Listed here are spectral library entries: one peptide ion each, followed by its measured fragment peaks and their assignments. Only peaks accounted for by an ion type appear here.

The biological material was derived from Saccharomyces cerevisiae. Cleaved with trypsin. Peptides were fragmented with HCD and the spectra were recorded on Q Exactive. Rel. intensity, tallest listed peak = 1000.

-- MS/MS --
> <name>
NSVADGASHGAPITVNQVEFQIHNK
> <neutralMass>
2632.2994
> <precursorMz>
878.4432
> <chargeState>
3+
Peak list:
202.082 = 420 (b2)
216.098 = 188 (internal-GAS)
226.119 = 156 (internal-GAP)
261.156 = 304 (y2)
283.140 = 324 (b3-H2O)
301.152 = 478 (b3)
312.190 = 214 (internal-PIT)
398.215 = 546 (y3)
532.740 = 170 (b12++)
628.822 = 275 (y10++)
630.801 = 191 (b14-H2O++)
786.426 = 287 (y6)
810.394 = 259 (b17++)
833.955 = 157 (y14++)
834.456 = 192 (y14++ M+1)
872.769 = 256 (prec-NH3+++)
915.469 = 858 (y7)
967.425 = 1000 (b11)
1014.538 = 643 (y8)
1074.055 = 288 (y20++)
1142.595 = 230 (y9)
1167.084 = 346 (y22++)
1167.593 = 558 (y22++ M+1)
1177.559 = 277 (b13)
1216.617 = 184 (y23++)
1239.615 = 160 (y10-NH3)
1256.632 = 539 (y10)
1278.608 = 224 (b14)
1377.676 = 327 (b15)
1666.889 = 172 (y14)
ID confidence: almost certain

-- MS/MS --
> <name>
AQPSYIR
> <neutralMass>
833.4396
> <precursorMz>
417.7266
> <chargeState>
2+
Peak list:
60.045 = 184 (Imm-S)
70.066 = 406 (Imm-P)
84.045 = 58 (Imm-Q-NH3)
86.097 = 1000 (Imm-L/I)
136.076 = 374 (Imm-Y)
175.119 = 251 (y1)
183.077 = 159 (b2-NH3)
200.104 = 166 (b2)
288.203 = 123 (y2)
318.178 = 142 (y5++)
538.296 = 55 (y4)
ID confidence: highly likely

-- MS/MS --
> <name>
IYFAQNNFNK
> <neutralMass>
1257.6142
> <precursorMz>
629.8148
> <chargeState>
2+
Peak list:
101.072 = 77 (Imm-Q)
120.081 = 273 (Imm-F)
129.103 = 189 (y1-H2O)
130.087 = 55 (y1-NH3)
136.076 = 789 (Imm-Y)
147.113 = 98 (y1)
191.118 = 52 (internal-FA-CO)
219.113 = 54 (internal-FA)
249.160 = 1000 (a2)
261.155 = 62 (y2)
277.155 = 569 (b2)
283.145 = 75 (internal-YF-CO)
311.138 = 50 (internal-YF)
408.225 = 55 (y3)
424.222 = 71 (b3)
505.243 = 55 (y4-NH3)
522.266 = 81 (y4)
619.282 = 33 (y5-NH3)
621.308 = 71 (prec-NH3++)
636.306 = 116 (y5)
747.343 = 77 (y6-NH3)
764.371 = 140 (y6)
818.384 = 40 (y7-NH3)
835.406 = 362 (y7)
965.443 = 80 (y8-NH3)
982.476 = 705 (y8)
1145.528 = 116 (y9)
ID confidence: almost certain

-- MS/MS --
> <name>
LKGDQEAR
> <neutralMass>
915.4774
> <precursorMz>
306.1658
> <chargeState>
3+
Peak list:
84.045 = 332 (Imm-E-H2O)
84.082 = 883 (Imm-K-NH3)
86.097 = 1000 (Imm-L/I)
88.040 = 47 (Imm-D)
101.072 = 69 (Imm-Q)
101.108 = 55 (Imm-K)
102.056 = 234 (Imm-E)
158.092 = 74 (y1-NH3)
175.119 = 349 (y1)
207.622 = 55 (b4++)
246.156 = 373 (y2)
300.490 = 44 (prec-NH3+++)
357.189 = 87 (y3-H2O)
375.198 = 125 (y3)
393.692 = 336 (y7-NH3++)
402.205 = 121 (y7++)
486.231 = 184 (y4-NH3)
675.301 = 45 (y6)
ID confidence: almost certain

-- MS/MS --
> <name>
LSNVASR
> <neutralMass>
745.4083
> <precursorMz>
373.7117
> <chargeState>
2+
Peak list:
60.045 = 18 (Imm-S)
72.082 = 46 (Imm-V)
86.097 = 1000 (Imm-L/I)
87.056 = 118 (Imm-N)
158.092 = 15 (y1-NH3)
173.129 = 212 (a2)
175.119 = 77 (y1)
183.113 = 20 (b2-H2O)
186.124 = 63 (internal-NV-CO)
201.124 = 122 (b2)
202.082 = 34 (internal-SN)
214.120 = 16 (internal-NV)
245.124 = 12 (y2-NH3)
262.152 = 57 (y2)
297.158 = 26 (b3-H2O)
301.152 = 17 (internal-SNV)
315.167 = 40 (b3)
316.162 = 21 (y3-NH3)
333.188 = 230 (y3)
432.260 = 105 (y4)
529.276 = 25 (y5-NH3)
546.300 = 376 (y5)
615.322 = 30 (y6-H2O)
616.310 = 30 (y6-NH3)
633.332 = 318 (y6)
ID confidence: almost certain

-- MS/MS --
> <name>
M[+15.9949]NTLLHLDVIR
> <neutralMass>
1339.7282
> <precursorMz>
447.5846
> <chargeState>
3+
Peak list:
110.072 = 1000 (Imm-H)
175.120 = 353 (y1)
198.088 = 200 (b2-CH4SO)
262.086 = 302 (b2)
376.725 = 607 (y6++)
387.273 = 366 (y3)
426.251 = 618 (prec-CH4SO+++)
433.268 = 650 (y7++)
441.909 = 169 (prec-NH3+++)
489.809 = 208 (y8++)
502.299 = 613 (y4)
540.332 = 260 (y9++)
597.354 = 169 (y10++)
615.384 = 883 (y5)
752.442 = 530 (y6)
865.523 = 190 (y7)
ID confidence: almost certain